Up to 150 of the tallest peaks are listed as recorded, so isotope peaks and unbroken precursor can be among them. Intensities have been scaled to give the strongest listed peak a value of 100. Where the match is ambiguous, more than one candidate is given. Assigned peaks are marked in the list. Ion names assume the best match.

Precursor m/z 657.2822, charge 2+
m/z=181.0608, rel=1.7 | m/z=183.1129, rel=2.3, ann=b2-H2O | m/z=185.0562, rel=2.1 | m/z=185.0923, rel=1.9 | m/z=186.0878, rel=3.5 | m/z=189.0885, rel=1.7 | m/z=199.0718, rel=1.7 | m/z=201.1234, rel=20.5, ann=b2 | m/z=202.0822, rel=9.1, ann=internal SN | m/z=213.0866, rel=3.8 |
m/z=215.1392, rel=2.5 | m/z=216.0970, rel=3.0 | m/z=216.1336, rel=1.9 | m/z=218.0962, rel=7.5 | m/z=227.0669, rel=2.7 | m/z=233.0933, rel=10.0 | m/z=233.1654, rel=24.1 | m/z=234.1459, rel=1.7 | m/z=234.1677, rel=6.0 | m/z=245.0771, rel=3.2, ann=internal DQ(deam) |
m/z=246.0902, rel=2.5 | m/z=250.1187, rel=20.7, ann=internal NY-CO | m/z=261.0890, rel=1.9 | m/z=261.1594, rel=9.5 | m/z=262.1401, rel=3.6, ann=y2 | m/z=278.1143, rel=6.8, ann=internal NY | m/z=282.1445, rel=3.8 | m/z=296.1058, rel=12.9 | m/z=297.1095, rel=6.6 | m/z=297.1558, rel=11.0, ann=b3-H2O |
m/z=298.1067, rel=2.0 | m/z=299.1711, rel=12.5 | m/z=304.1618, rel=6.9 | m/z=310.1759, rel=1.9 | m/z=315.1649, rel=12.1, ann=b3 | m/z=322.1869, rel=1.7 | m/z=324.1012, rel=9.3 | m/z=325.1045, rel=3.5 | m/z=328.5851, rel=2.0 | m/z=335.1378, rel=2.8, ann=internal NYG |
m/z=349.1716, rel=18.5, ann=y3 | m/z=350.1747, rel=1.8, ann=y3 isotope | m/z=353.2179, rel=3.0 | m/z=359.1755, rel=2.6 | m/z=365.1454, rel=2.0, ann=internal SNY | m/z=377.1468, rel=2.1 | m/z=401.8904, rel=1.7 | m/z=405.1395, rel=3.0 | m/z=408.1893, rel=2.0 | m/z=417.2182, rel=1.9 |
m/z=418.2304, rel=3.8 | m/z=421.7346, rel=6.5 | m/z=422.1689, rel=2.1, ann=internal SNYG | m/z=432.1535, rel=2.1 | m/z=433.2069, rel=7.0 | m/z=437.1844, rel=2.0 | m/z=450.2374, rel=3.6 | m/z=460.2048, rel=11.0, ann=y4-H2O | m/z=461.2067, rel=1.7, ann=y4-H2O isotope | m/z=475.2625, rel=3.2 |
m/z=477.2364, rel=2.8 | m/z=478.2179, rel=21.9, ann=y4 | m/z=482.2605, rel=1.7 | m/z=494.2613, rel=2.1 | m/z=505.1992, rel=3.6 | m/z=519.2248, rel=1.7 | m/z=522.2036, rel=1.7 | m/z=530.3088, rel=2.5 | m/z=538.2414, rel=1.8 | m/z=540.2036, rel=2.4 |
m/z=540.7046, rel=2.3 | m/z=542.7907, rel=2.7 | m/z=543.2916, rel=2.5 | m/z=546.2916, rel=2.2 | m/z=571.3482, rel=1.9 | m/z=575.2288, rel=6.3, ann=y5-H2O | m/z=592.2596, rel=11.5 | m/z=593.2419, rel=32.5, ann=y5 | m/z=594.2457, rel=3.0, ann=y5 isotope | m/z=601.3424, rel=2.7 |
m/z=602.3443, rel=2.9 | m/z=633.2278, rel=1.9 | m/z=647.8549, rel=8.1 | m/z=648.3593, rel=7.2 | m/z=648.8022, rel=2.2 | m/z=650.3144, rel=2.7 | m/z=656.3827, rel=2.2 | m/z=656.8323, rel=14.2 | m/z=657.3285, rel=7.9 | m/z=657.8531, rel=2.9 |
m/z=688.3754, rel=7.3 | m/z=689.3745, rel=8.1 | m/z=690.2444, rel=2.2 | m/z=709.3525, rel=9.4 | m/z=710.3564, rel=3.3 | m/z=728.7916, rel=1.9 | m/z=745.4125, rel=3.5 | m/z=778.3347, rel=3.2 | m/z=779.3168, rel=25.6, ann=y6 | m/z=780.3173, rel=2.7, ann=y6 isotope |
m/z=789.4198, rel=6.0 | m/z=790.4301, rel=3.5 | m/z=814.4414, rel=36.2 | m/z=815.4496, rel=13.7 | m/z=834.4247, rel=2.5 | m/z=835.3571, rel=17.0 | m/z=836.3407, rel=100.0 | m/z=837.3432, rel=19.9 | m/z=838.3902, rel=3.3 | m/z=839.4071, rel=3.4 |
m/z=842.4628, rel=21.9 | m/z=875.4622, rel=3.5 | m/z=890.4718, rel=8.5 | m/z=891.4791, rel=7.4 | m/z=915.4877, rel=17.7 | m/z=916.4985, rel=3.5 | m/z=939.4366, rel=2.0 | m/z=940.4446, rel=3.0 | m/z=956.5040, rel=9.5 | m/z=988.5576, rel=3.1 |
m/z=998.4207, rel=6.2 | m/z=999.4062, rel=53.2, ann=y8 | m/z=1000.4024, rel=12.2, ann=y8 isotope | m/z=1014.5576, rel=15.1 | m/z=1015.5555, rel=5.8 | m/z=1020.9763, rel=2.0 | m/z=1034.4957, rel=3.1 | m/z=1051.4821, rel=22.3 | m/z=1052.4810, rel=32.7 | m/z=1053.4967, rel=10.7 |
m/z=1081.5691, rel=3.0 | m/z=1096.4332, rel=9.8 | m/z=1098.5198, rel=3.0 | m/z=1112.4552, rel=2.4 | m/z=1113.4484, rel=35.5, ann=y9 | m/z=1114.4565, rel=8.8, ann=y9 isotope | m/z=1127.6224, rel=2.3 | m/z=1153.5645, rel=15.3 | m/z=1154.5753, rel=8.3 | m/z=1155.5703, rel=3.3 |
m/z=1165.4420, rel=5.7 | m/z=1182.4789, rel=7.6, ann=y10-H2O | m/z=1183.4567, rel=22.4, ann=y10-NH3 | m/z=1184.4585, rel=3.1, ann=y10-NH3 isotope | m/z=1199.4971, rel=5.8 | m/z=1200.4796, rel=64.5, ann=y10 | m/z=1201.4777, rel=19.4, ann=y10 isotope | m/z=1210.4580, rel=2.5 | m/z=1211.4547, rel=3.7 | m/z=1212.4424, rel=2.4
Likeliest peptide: ISNYGWDQ(deam)SDK (confidence 90%)
Mods: deamidation on Q8
Taxon: Homo sapiens
Order taken from the database: Y4-G5, D10-K11
Likely interfering peptide: NMLNPPAEVTTK (2+), giving b2 246.0902, b3 359.1755, y6 648.3593, y7 745.4125, y8 842.4628, y9 956.5040

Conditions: The biological source of the sample is Homo sapiens. Sample details: run type: fraction series; material: cell lysate tryptic digest; method: 2D SCX-RP UHPLC-MS/MS, short gradients; fraction: SCX 10 mM salt step. The protease used was trypsin. MS2 fragmentation method: HCD.